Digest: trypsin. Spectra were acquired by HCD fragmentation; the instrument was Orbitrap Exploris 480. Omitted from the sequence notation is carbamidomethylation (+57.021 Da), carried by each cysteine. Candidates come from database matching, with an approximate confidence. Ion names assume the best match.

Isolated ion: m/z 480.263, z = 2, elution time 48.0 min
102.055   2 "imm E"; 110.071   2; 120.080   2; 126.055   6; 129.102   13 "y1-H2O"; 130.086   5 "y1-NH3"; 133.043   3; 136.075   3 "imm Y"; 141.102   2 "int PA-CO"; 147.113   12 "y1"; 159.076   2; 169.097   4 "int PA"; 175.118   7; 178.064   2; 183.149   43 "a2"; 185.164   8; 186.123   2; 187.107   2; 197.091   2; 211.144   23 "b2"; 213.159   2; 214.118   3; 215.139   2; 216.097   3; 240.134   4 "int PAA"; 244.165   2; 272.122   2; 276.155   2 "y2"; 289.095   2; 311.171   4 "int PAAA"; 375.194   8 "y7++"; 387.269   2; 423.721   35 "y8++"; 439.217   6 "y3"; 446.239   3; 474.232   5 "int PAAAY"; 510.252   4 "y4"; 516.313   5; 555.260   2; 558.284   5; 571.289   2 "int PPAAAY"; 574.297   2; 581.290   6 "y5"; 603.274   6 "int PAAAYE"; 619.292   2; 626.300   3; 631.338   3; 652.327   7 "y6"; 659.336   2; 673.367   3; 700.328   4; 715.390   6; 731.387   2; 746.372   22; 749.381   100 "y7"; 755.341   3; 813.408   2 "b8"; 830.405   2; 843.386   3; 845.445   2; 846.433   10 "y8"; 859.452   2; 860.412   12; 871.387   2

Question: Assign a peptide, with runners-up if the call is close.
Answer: LPPAAAYEK
Match confidence: 0.99
Probably mixed in: VNDDELVR/2 at m/z 480.24, with y1 175.118, b2 214.118, y3 387.269, y4 516.313, y5 631.338, y7 860.412